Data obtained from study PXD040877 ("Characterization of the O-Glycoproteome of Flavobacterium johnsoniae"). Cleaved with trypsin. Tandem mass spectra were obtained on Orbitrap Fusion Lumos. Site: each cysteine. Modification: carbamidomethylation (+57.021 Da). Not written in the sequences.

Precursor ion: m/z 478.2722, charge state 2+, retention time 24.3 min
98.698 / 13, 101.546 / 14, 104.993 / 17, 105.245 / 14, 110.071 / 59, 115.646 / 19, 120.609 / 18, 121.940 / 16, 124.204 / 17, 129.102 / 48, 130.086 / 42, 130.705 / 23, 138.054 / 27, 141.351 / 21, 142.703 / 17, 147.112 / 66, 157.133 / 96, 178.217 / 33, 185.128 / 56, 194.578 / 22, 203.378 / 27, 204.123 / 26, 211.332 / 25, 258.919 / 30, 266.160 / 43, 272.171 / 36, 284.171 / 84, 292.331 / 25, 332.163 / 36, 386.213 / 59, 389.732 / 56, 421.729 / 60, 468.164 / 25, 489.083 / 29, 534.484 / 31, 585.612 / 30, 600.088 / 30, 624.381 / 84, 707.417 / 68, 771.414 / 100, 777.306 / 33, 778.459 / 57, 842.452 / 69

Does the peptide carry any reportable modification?
Yep: oxidation on M3.

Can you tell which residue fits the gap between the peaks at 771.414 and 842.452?
The separation is 71.038, consistent with alanine (A) at residue mass 71.037.

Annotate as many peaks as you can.
110.071 (imm. H); 129.102 (y1-H2O); 130.086 (y1-NH3); 147.112 (y1); 157.133 (a2); 185.128 (b2); 266.160 (y2-H2O); 284.171 (y2); 332.163 (b3); 386.213 (y6²⁺); 389.732 (y7-CH4SO²⁺); 421.729 (y7²⁺); 624.381 (y5); 707.417 (y6-CH4SO); 771.414 (y6); 778.459 (y7-CH4SO); 842.452 (y7)

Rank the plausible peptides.
IAM(+15.99)INIHK
Est. probability: 0.99
Other contenders: none found

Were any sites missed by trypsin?
Missed sites: 0.

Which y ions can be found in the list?
y1, y2, y5, y6 and y7.

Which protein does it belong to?
DNA polymerase I (polA, A5FJH6), residues 879 to 886.

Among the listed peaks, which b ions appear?
b2 and b3.